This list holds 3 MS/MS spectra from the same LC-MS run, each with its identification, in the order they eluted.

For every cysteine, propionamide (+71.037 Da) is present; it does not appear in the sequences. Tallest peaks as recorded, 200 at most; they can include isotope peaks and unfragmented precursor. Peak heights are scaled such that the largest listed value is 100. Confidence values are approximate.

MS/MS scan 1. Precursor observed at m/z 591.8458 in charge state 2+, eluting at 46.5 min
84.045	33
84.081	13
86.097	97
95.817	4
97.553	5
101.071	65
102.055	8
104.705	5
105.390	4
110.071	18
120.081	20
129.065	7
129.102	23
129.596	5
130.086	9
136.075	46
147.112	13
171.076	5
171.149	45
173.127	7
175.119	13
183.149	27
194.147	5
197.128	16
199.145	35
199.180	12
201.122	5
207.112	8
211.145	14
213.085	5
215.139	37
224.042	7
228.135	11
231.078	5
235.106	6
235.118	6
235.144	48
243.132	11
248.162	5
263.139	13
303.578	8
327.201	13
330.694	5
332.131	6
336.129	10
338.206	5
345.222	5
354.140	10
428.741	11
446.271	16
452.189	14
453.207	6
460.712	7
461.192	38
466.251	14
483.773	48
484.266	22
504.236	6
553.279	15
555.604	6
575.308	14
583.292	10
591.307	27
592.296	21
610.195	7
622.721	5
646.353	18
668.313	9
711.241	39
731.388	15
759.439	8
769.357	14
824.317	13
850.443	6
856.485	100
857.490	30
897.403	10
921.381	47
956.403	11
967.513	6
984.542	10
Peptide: VVQPLAETGLR
Confidence: 99%
Mods: none
Theoretical neutral mass: 1181.6768 Da
Mass error: +0.2 ppm
Precursor neutral mass: 1181.677 Da
Order not fixed by the main ion series: G9-L10
Fragment matches: 856.485 y8, 86.097 L/I immonium, 101.071 Q immonium, 483.773 y9-H2O²⁺, 171.149 a2, 199.145 b2, 84.045 E-H2O immonium, 857.490 y8 iso1, 484.266 y9-NH3²⁺, 646.353 y6, 446.271 y4, 575.308 y5, 327.201 b3, 175.119 y1, 428.741 y8²⁺, 984.542 y9, 102.055 E immonium, 759.439 y7, 967.513 y9-NH3, 345.222 y3

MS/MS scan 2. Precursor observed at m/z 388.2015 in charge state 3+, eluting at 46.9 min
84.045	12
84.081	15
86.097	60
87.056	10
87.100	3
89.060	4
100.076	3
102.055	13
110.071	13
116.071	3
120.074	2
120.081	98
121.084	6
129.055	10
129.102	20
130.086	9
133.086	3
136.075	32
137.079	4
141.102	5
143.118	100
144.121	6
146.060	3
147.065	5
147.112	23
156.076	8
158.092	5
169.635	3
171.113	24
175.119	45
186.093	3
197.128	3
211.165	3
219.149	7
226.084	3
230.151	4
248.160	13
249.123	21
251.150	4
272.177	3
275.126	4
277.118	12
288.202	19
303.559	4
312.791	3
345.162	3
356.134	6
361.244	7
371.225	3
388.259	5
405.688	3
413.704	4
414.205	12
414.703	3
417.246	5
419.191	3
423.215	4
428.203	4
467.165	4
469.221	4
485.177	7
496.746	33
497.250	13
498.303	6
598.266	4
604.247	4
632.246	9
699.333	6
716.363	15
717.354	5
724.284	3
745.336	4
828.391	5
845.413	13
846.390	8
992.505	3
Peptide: AVFEW[Dioxidation]HITK
Confidence: 90%
Mods: dioxidation on W5
Theoretical neutral mass: 1161.5819 Da
Mass error: +0.7 ppm
Precursor neutral mass: 1161.583 Da
Order not fixed by the main ion series: A1-V2, E4-W5
Fragment matches: 143.118 a2, 120.081 F immonium, 86.097 L/I immonium, 496.746 y7²⁺, 171.113 b2, 147.112 y1, 249.123 int(FE-CO), 129.102 y1-H2O, 84.081 K-NH3 immonium, 102.055 E immonium, 497.250 y7²⁺ iso1, 248.160 y2, 845.413 y6, 110.071 H immonium, 84.045 E-H2O immonium, 414.205 y6-H2O²⁺, 277.118 int(FE), 130.086 y1-NH3, 632.246 int(FEW[Dioxidation]H), 485.177 int(EW[Dioxidation]H), 361.244 y3, 356.134 int(W[Dioxidation]H), 121.084 F immonium iso1, 498.303 y4, 144.121 a2 iso1, 828.391 y6-NH3, 230.151 y2-H2O, 251.150 int(HI), 469.221 int(W[Dioxidation]HI), 467.165 int(EW[Dioxidation]H-H2O), 87.100 L/I immonium iso1, 116.071 y2-NH3²⁺, 414.703 y6-H2O²⁺ iso1

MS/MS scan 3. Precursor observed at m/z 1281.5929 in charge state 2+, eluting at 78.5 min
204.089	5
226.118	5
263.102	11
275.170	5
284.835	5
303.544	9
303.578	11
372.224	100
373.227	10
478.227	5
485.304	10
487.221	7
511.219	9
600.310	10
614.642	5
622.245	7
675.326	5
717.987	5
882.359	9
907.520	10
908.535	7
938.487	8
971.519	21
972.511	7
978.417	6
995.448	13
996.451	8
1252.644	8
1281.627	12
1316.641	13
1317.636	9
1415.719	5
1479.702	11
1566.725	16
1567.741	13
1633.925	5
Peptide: DFFTEQNLSYSEEPIM[Oxidation]EIPGAK at M+1
Confidence: 85%
Mods: oxidation on M16
Theoretical neutral mass: 2560.1679 Da
Precursor neutral mass: 2561.171 Da (M+1 peak)
Order not fixed by the main ion series: D1-F2, F3-T4, E5-N7, S11-E13, P14-E17, G20-K22
Fragment matches: 372.224 y4, 971.519 y9, 1566.725 y14, 1316.641 y12, 1567.741 y14 iso1, 995.448 b8, 263.102 b2, 1479.702 y13, 907.520 y9-CH4SO, 373.227 y4 iso1, 600.310 int(PIM[Oxidation]EI), 485.304 y5, 1317.636 y12 iso1, 511.219 b4, 882.359 b7, 1252.644 y12-CH4SO, 996.451 b8 iso1, 622.245 b5-H2O, 487.221 int(EPIM[Oxidation]), 978.417 b8-NH3, 226.118 int(PGA), 275.170 y3, 478.227 int(NLSY)

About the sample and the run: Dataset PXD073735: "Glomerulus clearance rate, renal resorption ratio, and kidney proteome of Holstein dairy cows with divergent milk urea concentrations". Taxonomy: Bos taurus. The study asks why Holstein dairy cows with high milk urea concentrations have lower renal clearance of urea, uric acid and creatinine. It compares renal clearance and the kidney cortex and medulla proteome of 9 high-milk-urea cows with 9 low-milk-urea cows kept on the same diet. Sample details: strain: German Holstein; material: kidney cortex and medulla; medium: total mixed ration, 15% crude protein. Digestion was done with trypsin. Spectra were acquired on Q Exactive HF.